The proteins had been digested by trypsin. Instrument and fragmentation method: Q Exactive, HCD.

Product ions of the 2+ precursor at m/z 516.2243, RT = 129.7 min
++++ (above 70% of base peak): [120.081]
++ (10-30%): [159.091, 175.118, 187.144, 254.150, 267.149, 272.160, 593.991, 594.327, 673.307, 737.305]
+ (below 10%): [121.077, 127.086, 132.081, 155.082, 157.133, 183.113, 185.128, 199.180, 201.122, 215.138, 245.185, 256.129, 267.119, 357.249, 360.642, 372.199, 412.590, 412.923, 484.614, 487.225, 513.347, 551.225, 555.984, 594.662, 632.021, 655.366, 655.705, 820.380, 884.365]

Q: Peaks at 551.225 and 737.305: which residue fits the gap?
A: Here the gap is 186.080, a match for tryptophan (W) with its residue mass of 186.079.

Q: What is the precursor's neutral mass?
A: Mass (neutral) 1030.434 Da, computed as (m/z − 1.00728) × 2.

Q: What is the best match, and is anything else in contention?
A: FFWDNM(ox)R, 98%

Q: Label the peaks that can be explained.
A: Imm-F = 120.08; Imm-W = 159.09; y1 = 175.12; a2 = 267.15; y5-NH3++ = 360.64; y3-CH4SO = 372.20; y4-CH4SO = 487.23; y4 = 551.23; y5-CH4SO = 673.31; y5 = 737.31; y6 = 884.37

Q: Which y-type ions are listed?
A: y1, y4, y5 and y6.